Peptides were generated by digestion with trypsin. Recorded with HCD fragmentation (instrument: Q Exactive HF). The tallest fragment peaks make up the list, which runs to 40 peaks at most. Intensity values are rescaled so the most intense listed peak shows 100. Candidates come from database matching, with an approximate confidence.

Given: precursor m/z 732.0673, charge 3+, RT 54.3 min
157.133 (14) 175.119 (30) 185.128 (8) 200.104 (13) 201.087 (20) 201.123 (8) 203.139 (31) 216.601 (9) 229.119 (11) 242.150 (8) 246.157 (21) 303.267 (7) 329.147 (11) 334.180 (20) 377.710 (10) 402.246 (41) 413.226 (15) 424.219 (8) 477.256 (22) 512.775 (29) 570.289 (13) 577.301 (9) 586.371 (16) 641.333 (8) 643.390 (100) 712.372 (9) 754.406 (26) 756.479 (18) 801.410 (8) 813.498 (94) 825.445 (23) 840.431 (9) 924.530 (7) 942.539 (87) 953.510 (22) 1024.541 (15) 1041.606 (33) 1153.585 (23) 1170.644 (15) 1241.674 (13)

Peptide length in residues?
Its length is 20 residues.

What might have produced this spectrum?
1) IAEQQK[+56.0262]AQAEVEGLGK[+56.0262]GVAR (0.90)

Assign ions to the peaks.
157.133: a2, 175.119: y1, 185.128: b2, 200.104: int. AQ, 201.087: int. AE, 201.123: int. EV-CO, 229.119: int. EV, 242.150: int. GK[+56.0262], 246.157: y2, 329.147: int. AEQ, 377.710: b6++, 402.246: y4, 413.226: b7++, 424.219: b4-H2O, 477.256: b8++, 512.775: b9++, 570.289: b5, 577.301: b10++, 586.371: y5, 643.390: y6, 712.372: y14-NH3++, 754.406: b6, 756.479: y7, 813.498: y8, 825.445: b7, 924.530: y9-H2O, 942.539: y9, 953.510: b8, 1024.541: b9, 1041.606: y10, 1153.585: b10, 1170.644: y11, 1241.674: y12